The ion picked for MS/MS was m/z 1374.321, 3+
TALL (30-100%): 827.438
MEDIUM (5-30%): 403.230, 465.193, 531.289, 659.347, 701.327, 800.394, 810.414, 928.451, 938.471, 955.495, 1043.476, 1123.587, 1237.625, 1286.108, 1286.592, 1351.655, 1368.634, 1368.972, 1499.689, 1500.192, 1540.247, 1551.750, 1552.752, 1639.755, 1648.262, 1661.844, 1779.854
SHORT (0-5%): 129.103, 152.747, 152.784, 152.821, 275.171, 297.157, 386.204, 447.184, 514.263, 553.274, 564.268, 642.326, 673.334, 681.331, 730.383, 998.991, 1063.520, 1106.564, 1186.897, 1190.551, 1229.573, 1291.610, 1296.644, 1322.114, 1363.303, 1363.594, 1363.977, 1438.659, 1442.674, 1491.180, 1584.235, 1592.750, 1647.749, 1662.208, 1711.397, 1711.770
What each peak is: {"275.171": "y2", "403.230": "y3", "531.289": "y4", "659.347": "y5", "730.383": "y6", "827.438": "y7", "955.495": "y8", "1123.587": "y10", "1237.625": "y11", "465.193": "b4", "564.268": "b5", "701.327": "b6", "800.394": "b7", "928.451": "b8", "1043.476": "b9", "1190.551": "b10", "1291.610": "b11", "1438.659": "b12", "1551.750": "b13", "1286.108": "b22++", "1442.674": "b25++", "1499.689": "b26++", "1647.749": "b29++", "129.103": "y1-H2O", "386.204": "y3-NH3", "514.263": "y4-NH3", "642.326": "y5-NH3", "810.414": "y7-NH3", "938.471": "y8-NH3", "1106.564": "y10-NH3", "447.184": "b4-H2O", "1491.180": "b26-NH3++", "673.334": "a6", "1368.634": "p-NH3+++", "297.157": "int(PAQ)", "553.274": "int(PAQQQ)", "681.331": "int(PAQQQQ)", "1368.972": "p-NH3+++ isotope", "1500.192": "b26++ isotope", "1552.752": "b13 isotope", "1648.262": "b29++ isotope"}
Possible peptides:
#1 YATEVHVQDFTFLSTKQESMNNAQNNPAQPAQQQQK	99%
Modifications: none; Calculated monoisotopic mass: 4119.9345 Da; Bond coverage: 20 of 35; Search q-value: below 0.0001; Species: Cellulophaga lytica; Residues the ladder does not order: Y1-E4, S14-N22, A23-N25, P27-A28, Q35-K36

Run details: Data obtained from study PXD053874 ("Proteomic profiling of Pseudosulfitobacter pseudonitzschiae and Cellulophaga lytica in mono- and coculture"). Organisms in this study: Cellulophaga lytica and Pseudosulfitobacter pseudonitzschiae. Sample details: material: cells from agar colonies; medium: RMAR agar (1.2% agar). Protease: trypsin. Setup: Orbitrap Exploris 480, HCD.